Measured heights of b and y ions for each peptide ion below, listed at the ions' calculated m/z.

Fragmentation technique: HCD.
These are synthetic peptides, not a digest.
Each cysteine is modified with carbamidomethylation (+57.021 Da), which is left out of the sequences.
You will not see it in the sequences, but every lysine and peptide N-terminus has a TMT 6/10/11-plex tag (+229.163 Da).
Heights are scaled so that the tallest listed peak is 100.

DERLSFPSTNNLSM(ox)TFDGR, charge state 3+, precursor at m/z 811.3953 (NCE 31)
175.1190:14 y1
232.1404:100 y2
345.1971:21 b1
489.2663:14 b6^2
595.2834:7 y5
688.8540:21 b10^2
728.3303:7 y13^2
745.8755:43 b11^2
802.4175:43 b12^2
829.3509:21 y7
845.9335:14 b13^2
977.5254:14 b6
1044.4944:14 y18^2
1101.0227:43 b17^2

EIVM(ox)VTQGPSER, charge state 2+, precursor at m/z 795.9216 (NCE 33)
175.1190:54 y1
304.1616:3 y2
359.2128:100 b1
472.2969:81 b2
488.2463:10 y4
545.2678:25 y5
571.3653:61 b3
673.3264:20 y6
718.4007:19 b4
774.3741:38 y7
817.4691:16 b5
873.4424:25 y8
918.5168:6 b6
1020.4778:11 y9
1046.5753:10 b7
1103.5968:10 b8
1119.5463:14 y10
1232.6304:9 y11
1416.7242:7 b11

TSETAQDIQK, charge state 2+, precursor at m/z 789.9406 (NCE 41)
331.2179:32 b1
376.2757:67 y1
418.2499:10 b2
504.3343:40 y2
547.2925:26 b3
617.4184:51 y3
648.3402:36 b4
719.3773:31 b5
732.4453:11 y4
847.4359:20 b6
860.5039:9 y5
962.4628:100 b7
1075.5469:20 b8

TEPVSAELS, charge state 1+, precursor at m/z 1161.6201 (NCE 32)
219.1339:2 y2
331.2179:19 b1
460.2605:100 b2
557.3132:17 b3
656.3817:45 b4
702.3668:12 y7
743.4137:42 b5
814.4508:34 b6
831.4094:2 y8
943.4934:94 b7
1056.5775:47 b8

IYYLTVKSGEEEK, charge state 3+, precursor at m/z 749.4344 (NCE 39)
343.2543:100 b1
376.2757:76 y1
505.3183:22 y2
506.3176:56 b2
632.8611:14 y7^2
634.3609:21 y3
669.3809:40 b3
682.3953:11 y8^2
713.9391:6 b8^2
732.9191:22 y9^2
763.4035:9 y4
782.4650:26 b4
789.4612:15 y10^2
806.9712:9 b10^2
820.4250:21 y5
870.9929:19 y11^2
871.4925:22 b11^2
883.5127:20 b5
907.4570:41 y6
952.5245:19 y12^2
982.5811:5 b6
1264.7148:10 y7

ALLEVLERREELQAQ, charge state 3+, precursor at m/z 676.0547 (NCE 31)
515.2755:50 y8^2
656.4180:50 b4
685.8730:100 y11^2

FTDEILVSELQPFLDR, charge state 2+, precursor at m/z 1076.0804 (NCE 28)
175.1190:75 y1
290.1459:7 y2
377.2386:32 b1
403.2299:5 y3
478.2863:14 b2
550.2984:2 y4
593.3132:100 b3
647.3511:50 y5
722.3558:28 b4
775.4097:12 y6
835.4399:27 b5
888.4938:16 y7
948.5240:26 b6
1017.5364:7 y8
1047.5924:33 b7
1104.5684:26 y9
1134.6244:6 b8
1203.6368:12 y10
1263.6670:5 b9
1316.7208:8 y11
1376.7511:3 b10
1429.8049:3 y12
1504.8097:5 b11
1558.8475:5 y13

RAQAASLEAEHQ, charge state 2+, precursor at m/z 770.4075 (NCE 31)
147.0764:8 y1
284.1353:78 y2
386.2713:7 b1
413.1779:10 y3
484.2150:19 y4
528.8036:18 b8^2
564.3221:17 b9^2
585.3670:4 b3
613.2576:5 y5
628.8434:92 b10^2
697.3729:100 b11^2
727.4412:5 b5
814.4733:5 b6
927.5573:7 b7
1056.6000:28 b8
1127.6371:16 b9
1256.6797:89 b10

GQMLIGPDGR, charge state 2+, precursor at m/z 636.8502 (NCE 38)
175.1190:12 y1
232.1404:100 y2
287.1917:9 b1
415.2502:16 b2
444.2201:3 y4
501.2416:12 y5
546.2907:28 b3
614.3256:8 y6
659.3748:46 b4
772.4589:21 b5
829.4803:12 b6
858.4502:6 y8
1041.5601:14 b8
1098.5815:3 b9

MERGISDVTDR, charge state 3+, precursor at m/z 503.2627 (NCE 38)
175.1190:62 y1
290.1459:3 y2
323.6808:12 b3^2
352.1916:3 b4^2
361.2107:5 b1
391.1936:11 y3
408.7336:2 b5^2
452.2496:3 b6^2
490.2533:42 b2
509.7631:100 b7^2
559.2973:9 b8^2
574.2888:3 y10^2
605.2889:9 y5
609.8211:7 b9^2
667.3346:45 b10^2
692.3210:23 y6
805.4050:2 y7
862.4265:8 y8
1018.5276:1 y9

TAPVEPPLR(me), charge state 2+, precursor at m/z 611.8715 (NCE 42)
189.1346:56 y1
302.2187:2 y2
331.2179:50 b1
399.2714:3 y3
402.2550:58 b2
496.3242:100 y4
499.3078:7 b3
598.3762:26 b4
625.3668:3 y5
724.4352:2 y6
727.4188:46 b5
821.4880:13 y7
824.4716:3 b6
892.5251:6 y8

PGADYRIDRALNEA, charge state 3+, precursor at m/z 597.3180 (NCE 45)
333.1405:2 y3
384.2444:17 b2
445.2401:6 b6^2
455.2816:24 b3
501.7821:6 b7^2
529.2911:2 y9^2
559.2956:13 b8^2
570.3085:100 b4
610.8228:38 y10^2
673.3628:14 y6
733.3718:5 b5
788.3897:5 y7
889.4730:2 b6
901.4738:12 y8

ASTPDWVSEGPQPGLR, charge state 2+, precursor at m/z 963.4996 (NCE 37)
175.1190:35 y1
288.2030:3 y2
301.2073:62 b1
345.2245:2 y3
388.2393:71 b2
442.2773:40 y4
489.2870:71 b3
570.3358:2 y5
667.3886:14 y6
701.3668:100 b5
719.3597:1 y13^2
724.4100:99 y7
853.4526:9 y8
887.4460:29 b6
940.4847:33 y9
986.5145:23 b7
1039.5531:18 y10
1073.5465:9 b8
1202.5891:12 b9
1225.6324:80 y11
1259.6106:10 b10
1340.6593:6 y12
1437.7122:49 y13
1484.7219:5 b12
1538.7598:6 y14
1581.7747:2 b13
1625.7919:12 y15
1751.8801:4 b15